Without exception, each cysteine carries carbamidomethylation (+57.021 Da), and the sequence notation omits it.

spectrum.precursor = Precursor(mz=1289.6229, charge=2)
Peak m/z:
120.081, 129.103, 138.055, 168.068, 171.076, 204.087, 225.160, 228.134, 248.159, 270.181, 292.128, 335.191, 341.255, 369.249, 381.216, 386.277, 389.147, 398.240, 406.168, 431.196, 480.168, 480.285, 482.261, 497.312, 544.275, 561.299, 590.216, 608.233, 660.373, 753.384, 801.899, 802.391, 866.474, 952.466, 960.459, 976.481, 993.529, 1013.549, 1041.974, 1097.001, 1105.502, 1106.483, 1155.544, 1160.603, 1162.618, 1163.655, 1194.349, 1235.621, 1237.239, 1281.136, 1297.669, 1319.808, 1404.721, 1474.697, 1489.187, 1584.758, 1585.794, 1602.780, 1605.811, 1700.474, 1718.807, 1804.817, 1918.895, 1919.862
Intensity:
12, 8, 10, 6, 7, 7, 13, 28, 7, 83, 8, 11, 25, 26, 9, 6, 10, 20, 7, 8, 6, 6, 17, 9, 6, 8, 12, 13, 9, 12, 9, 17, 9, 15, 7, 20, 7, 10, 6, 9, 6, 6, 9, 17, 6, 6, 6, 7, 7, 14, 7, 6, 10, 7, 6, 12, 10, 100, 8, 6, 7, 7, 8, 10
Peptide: VGLVQYNSDPTDEFFLRDFSTK
Confidence: secure
Other candidates: none
Formula: C117H172N28O38
Calculated monoisotopic mass: 2577.2387 Da
Matched intensity: 62%
Bonds covered: 13 of 21
Matched peaks:
1602.780 → y13
270.181 → b3
228.134 → int. VQ
369.249 → b4
341.255 → a4
398.240 → int. GLVQ
976.481 → b9
482.261 → y4
1160.603 → y9
1281.136 → precursor-NH3++
1584.758 → y13-H2O
753.384 → y6
120.081 → Imm-F
335.191 → y3
1013.549 → y8
1097.001 → y18-NH3++
497.312 → b5
866.474 → y7
660.373 → b6
801.899 → y13++
1918.895 → y16
292.128 → int. QY
129.103 → a2
248.159 → y2
1804.817 → y15
1105.502 → y18++
480.285 → b5-NH3

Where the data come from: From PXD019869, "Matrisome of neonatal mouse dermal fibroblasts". The sample was sourced from Mus musculus. Sample details: material: extracellular matrix deposited by neonatal dermal fibroblasts; genotype: wild type; extract: decellularized matrix, urea solubilized, deglycosylated, Lys-C/trypsin digest. Proteolysis: trypsin. The spectra were recorded on LTQ Orbitrap Velos.